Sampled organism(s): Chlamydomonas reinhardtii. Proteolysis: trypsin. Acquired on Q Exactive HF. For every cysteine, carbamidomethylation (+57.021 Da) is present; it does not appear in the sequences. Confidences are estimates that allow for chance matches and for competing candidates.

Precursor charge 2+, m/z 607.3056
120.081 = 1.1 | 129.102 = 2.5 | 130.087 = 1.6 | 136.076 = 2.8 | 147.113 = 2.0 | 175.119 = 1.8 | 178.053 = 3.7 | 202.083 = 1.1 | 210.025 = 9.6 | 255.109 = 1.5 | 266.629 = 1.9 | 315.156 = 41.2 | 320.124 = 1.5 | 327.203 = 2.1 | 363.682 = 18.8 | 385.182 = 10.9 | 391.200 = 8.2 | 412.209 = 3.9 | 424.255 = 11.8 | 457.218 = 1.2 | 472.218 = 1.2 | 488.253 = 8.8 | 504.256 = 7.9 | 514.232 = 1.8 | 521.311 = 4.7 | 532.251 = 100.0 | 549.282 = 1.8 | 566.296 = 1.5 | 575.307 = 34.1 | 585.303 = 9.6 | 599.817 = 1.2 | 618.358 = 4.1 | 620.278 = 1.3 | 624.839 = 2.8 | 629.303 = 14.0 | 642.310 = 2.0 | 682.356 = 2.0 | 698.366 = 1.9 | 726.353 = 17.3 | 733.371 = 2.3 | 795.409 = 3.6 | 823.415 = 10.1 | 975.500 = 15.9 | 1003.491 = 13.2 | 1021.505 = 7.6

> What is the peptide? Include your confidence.
[Acetyl]-ADRFPPPPM[Oxidation]K
Match confidence: very high
Other possibilities: -

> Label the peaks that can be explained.
120.081 is Imm-F; 129.102 is y1-H2O+; 130.087 is y1-NH3+; 147.113 is y1+; 315.156 is b5++; 327.203 is y3-CH4SO+; 363.682 is b6++; 385.182 is b3+; 391.200 is y3+; 412.209 is b7++; 424.255 is y4-CH4SO+; 488.253 is y4+; 504.256 is a4+; 521.311 is y5-CH4SO+; 532.251 is b4+; 575.307 is parent-CH4SO++; 585.303 is y5+; 618.358 is y6-CH4SO+; 629.303 is b5+; 682.356 is y6+; 698.366 is a6+; 726.353 is b6+; 795.409 is a7+; 823.415 is b7+; 1003.491 is b9-CH4SO+